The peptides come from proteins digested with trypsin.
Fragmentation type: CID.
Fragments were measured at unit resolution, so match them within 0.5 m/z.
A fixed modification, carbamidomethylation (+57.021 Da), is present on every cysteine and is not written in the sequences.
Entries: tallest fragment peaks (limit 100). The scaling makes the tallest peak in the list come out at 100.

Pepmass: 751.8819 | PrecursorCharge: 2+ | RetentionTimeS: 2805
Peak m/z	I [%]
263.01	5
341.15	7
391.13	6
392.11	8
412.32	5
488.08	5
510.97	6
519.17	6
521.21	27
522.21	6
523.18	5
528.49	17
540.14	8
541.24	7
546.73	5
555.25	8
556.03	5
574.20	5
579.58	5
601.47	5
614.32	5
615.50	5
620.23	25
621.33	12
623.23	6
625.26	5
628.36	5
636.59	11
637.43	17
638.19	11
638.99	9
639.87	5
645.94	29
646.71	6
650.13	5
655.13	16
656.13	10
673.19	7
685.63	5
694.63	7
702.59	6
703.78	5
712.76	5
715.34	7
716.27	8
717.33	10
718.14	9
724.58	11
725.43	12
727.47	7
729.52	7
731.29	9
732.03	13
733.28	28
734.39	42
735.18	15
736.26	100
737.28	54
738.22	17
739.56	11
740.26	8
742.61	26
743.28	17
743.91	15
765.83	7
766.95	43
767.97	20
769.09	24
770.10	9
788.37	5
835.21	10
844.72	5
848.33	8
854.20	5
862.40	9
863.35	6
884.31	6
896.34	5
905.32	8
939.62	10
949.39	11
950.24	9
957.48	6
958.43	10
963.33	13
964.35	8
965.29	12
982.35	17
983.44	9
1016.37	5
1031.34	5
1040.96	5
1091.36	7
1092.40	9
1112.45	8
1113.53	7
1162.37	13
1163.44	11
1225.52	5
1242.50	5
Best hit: VLQAQDDLVNEMK
Probability: 99%
Runners-up: none found
Formula: C63H107N17O23S; Precursor mass error: +3.1 ppm; Backbone bonds with an ion: 9 of 12; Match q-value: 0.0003
Identified fragments:
645.94	y11 2+
733.28	y6
521.21	y4
620.23	y5
982.35	b9
655.13	b6
1162.37	y10
963.33	y8
621.33	y5 isotope
965.29	b9-NH3
1163.44	y10 isotope
983.44	b9 isotope
716.27	y6-NH3
848.33	y7
540.14	b5
341.15	b3
715.34	y6-H2O
1091.36	y9
1225.52	b11
412.32	b4